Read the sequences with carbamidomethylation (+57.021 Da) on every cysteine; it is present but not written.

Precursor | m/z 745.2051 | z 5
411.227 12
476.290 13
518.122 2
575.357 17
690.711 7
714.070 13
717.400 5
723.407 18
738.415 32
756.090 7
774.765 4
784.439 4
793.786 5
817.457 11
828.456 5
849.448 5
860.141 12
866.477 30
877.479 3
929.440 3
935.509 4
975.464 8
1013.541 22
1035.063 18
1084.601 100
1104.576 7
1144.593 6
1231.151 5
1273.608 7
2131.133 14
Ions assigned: 476.290 y4, 575.357 y5 +V, 738.415 y6 +Y, 866.477 y7 +Q, 1013.541 y8 +F, 1144.593 y9 +M, 1273.608 y10 +E, 975.464 b9, 877.479 b17(2+), 1035.063 b20(2+) +DSL, 1084.601 b21(2+) +V, 723.407 b21(3+), 860.141 b25(3+), 849.448 y7-NH3, 411.227 internal PLAE
Plausible peptides:
1. RGQINSFGDKPGGLKVVDSLVPLAEMFQYVSTLR, probability 90%
Modified residues: none; Formula: C167H269N45O49S; Calculated monoisotopic mass: 3720.9662 Da; Mass error: +6.2 ppm; Explained intensity: 76%; Cleavages seen: 11 of 33; Precursor neutral mass: 3720.989 Da; Order taken from the database: R1-D9, K10-V17, D18-L20, P22-A24, S31-R34

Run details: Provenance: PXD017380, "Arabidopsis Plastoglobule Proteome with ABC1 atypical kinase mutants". Derived from Arabidopsis thaliana. Sample details: strain: Col-0; time: 2.5 weeks growth; medium: soil, 16 hour photoperiod. Proteins were cut into peptides with trypsin. Mass spectrometer: Q Exactive.